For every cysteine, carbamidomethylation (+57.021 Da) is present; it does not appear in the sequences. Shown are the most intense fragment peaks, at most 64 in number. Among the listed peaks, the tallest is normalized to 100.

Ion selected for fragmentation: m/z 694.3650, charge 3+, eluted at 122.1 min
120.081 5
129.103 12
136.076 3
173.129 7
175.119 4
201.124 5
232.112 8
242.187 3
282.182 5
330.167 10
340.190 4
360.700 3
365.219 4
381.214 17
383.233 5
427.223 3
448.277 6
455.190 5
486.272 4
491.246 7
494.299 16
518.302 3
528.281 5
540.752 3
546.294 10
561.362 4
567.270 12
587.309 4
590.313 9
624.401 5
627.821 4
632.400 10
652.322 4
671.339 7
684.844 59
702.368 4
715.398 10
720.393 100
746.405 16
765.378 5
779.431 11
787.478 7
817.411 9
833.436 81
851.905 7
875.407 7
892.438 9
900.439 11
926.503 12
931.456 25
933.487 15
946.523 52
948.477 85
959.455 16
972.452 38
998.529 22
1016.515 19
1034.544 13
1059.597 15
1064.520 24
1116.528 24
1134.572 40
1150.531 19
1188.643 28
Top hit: LKPLATYCSVNNPEISFK
Match probability: 99%
Modifications: only the fixed ones | Calculated monoisotopic mass: 2080.0663 Da | Order not shown by the fragments: L1-K2, P3-T6, P13-E14, S16-K18
Identified fragments:
120.081 5 imm(F)
129.103 12 y1-H2O+
136.076 3 imm(Y)
173.129 7 ?
175.119 4 ?
201.124 5 ?
232.112 8 ?
242.187 3 b2+
282.182 5 int(PLA)
330.167 10 int(EIS)
340.190 4 int(PEI)
360.700 3 y6++
365.219 4 ?
381.214 17 y3+
383.233 5 ?
427.223 3 int(PEIS)
448.277 6 ?
455.190 5 int(NNPE)
486.272 4 ?
491.246 7 ?
494.299 16 y4+
518.302 3 ?
528.281 5 ?
540.752 3 ?
546.294 10 int(PLATY)
561.362 4 ?
567.270 12 ?
587.309 4 ?
590.313 9 ?
624.401 5 b6+
627.821 4 ?
632.400 10 ?
652.322 4 ?
671.339 7 ?
684.844 59 ?
702.368 4 ?
715.398 10 ?
720.393 100 y6+
746.405 16 ?
765.378 5 ?
779.431 11 ?
787.478 7 b7+
817.411 9 y7-NH3+
833.436 81 ?
851.905 7 ?
875.407 7 ?
892.438 9 ?
900.439 11 ?
926.503 12 ?
931.456 25 y8-NH3+
933.487 15 ?
946.523 52 ?
948.477 85 y8+
959.455 16 ?
972.452 38 ?
998.529 22 ?
1016.515 19 b9-H2O+
1034.544 13 b9+
1059.597 15 ?
1064.520 24 ?
1116.528 24 ?
1134.572 40 y10+
1150.531 19 ?
1188.643 28 ?

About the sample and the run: The study covers Homo sapiens and Toxoplasma gondii RH. Sample details: strain: RH AP2XII-1 mAID / AP2XI-2 mAID; material: infected human foreskin fibroblast cells; genotype: AP2XII-1 and AP2XI-2 conditional double knockdown (auxin-inducible degron); treatment: indole-3-acetic acid (AP2 depletion); time: 48 h; medium: DMEM with 10% fetal bovine serum. Peptides were produced with trypsin as the protease. Acquired on Q Exactive HF.